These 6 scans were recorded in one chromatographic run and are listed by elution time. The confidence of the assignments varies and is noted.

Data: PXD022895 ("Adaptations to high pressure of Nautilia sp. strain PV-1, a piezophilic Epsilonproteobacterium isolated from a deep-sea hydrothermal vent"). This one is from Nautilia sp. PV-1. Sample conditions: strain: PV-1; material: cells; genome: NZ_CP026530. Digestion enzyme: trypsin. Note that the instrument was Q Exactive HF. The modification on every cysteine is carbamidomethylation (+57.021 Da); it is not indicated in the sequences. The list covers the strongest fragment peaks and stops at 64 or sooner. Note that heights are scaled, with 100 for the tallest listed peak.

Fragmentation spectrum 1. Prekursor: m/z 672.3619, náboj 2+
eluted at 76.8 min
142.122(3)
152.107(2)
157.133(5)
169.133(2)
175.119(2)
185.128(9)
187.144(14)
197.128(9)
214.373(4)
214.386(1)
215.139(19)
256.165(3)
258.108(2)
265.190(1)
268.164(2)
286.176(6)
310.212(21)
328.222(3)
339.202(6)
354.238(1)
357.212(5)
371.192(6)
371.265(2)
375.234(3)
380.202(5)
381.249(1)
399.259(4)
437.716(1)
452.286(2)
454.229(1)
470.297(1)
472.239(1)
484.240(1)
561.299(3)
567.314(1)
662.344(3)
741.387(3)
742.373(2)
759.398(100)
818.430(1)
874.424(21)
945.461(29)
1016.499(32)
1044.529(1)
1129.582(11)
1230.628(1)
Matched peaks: none made
Proposed peptide: none found
Observed mass: 1342.709 Da

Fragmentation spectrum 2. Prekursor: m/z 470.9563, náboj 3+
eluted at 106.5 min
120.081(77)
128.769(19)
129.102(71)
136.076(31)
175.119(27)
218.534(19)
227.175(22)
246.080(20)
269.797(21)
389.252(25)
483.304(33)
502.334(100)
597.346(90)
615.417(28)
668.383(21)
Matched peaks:
* 227.175 = int II
* 389.252 = y3
* 483.304 = b4
* 502.334 = y4
* 597.346 = b5
* 615.417 = y5
* 668.383 = b6
Proposed peptide: RNVLNAQIISLR[Methyl] (prob. 0.55)
Observed mass: 1409.847 Da

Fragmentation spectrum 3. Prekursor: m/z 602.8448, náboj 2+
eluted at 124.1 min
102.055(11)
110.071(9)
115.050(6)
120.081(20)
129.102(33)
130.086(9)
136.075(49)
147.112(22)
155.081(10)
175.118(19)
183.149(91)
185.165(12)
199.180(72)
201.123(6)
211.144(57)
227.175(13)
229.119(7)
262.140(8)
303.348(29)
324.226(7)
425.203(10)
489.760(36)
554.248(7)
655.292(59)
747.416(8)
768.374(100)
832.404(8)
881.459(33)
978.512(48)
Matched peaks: none made
Proposed peptide: no confident match
Observed mass: 1203.675 Da

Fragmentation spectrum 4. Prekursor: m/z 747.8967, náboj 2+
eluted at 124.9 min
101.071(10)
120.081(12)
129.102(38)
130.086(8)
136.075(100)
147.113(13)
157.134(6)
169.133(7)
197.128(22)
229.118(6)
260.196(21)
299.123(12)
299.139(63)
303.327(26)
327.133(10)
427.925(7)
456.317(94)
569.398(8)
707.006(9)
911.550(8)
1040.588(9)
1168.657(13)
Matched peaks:
* 101.071 = immonium Q
* 129.102 = y1-H2O
* 130.086 = y1-NH3
* 136.075 = immonium Y
* 147.113 = y1
* 169.133 = int PV-CO
* 197.128 = int PV
* 260.196 = y2
* 299.139 = a2
* 327.133 = b2
* 456.317 = y4
* 569.398 = y5
* 911.550 = y8
* 1040.588 = y9
* 1168.657 = y10
Proposed peptide: YYQEN[Deamidated]NLLPVIK (prob. 0.50); else YYQENN[Deamidated]LLPVIK (prob. 0.50)
Observed mass: 1493.779 Da

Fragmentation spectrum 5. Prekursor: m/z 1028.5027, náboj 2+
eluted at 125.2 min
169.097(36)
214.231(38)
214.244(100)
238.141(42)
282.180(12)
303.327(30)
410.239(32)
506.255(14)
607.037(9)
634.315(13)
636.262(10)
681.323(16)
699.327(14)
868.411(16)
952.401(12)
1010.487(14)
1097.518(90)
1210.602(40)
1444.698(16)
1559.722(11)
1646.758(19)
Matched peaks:
* 169.097 = b2
* 282.180 = b3
* 410.239 = b4
* 506.255 = y4
* 634.315 = y5
* 681.323 = b7-H2O
* 699.327 = b7
* 868.411 = y7
* 1010.487 = y9
* 1097.518 = y10
* 1210.602 = y11
* 1444.698 = y13
* 1559.722 = y14
* 1646.758 = y15
Proposed peptide: [Delta:H(2)C(2)]-AAIQSDSFISAASFQETTR (prob. 0.90)
Modifications: an acetaldehyde adduct on the N-terminus
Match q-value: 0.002
Observed mass: 2054.991 Da
Order taken from the database: A1-A2, S13-F14, E16-R19

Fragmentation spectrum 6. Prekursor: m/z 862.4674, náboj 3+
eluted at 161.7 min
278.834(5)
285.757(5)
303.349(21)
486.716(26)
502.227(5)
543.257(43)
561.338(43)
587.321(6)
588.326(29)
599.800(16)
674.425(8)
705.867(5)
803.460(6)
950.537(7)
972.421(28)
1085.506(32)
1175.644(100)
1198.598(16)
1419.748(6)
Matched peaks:
* 486.716 = b9 2+
* 502.227 = int PGAFE
* 543.257 = b10 2+
* 561.338 = y5
* 588.326 = y11 2+
* 599.800 = b11 2+
* 674.425 = y6
* 705.867 = b13 2+
* 803.460 = y7
* 950.537 = y8
* 972.421 = b9
* 1085.506 = b10
* 1175.644 = y11
* 1198.598 = b11
Proposed peptide: N[Deamidated]GGKEENIELILVPGAFELPFGLK (prob. 0.55); else NGGKEEN[Deamidated]IELILVPGAFELPFGLK (prob. 0.20)
Observed mass: 2584.380 Da